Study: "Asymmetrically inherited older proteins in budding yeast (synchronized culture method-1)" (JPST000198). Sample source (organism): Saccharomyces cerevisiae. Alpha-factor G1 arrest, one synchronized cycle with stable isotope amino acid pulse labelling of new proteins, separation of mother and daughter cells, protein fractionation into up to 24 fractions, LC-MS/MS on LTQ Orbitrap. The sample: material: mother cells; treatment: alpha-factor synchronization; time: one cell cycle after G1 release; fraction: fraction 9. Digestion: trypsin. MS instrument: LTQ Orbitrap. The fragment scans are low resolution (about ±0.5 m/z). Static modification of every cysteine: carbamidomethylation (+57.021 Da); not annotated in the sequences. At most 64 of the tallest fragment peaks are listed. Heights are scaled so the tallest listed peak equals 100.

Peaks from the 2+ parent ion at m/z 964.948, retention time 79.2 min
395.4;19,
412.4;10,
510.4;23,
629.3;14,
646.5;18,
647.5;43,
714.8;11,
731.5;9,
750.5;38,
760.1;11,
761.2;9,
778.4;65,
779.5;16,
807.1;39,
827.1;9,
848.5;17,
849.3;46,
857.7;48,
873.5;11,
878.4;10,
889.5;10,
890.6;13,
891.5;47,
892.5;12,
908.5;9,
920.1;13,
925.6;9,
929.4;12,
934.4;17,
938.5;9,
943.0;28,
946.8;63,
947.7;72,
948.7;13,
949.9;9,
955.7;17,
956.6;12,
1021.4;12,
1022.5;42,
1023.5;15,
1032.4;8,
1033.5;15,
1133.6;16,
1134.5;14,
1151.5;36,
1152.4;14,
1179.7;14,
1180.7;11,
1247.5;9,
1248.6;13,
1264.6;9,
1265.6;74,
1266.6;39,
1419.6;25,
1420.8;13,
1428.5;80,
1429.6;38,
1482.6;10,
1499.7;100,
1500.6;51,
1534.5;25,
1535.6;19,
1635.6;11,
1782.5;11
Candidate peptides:
  TNTIAYNEMLMHDTFK [very strong, 99%]
Mods: none | Elemental formula: C84H129N21O27S2 | Calculated mass: 1927.8808 Da | Matched intensity: 62% | Bonds covered: 12 of 15 | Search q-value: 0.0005 | From protein: ER lumen protein-retaining receptor (ERD2, P18414) | Organism: Saccharomyces cerevisiae | Observed mass: 1927.881 Da | Stretches of unproven order: T1-N2, L10-M11, F15-K16
Assignments: y3 (395.4), y5-H2O (629.3), y5 (647.5), y11(2+) (714.8), y12(2+) (750.5), y6 or b7 (778.4), y13(2+) (807.1), y14(2+) (857.7), y7-H2O (873.5), b8-H2O (889.5), y7 (891.5), y7 isotope (892.5), b9-NH3 (1021.4), y8 (1022.5), y8 isotope (1023.5), b10-H2O (1133.6), y9 (1151.5), y9 isotope (1152.4), y10-H2O (1247.5), y10-NH3 (1248.6), b11-H2O (1264.6), y10 (1265.6), y10 isotope (1266.6), b12 (1419.6), b12 isotope (1420.8), y11 (1428.5), y11 isotope (1429.6), y12-NH3 (1482.6), y12 (1499.7), y12 isotope (1500.6), b14 (1635.6)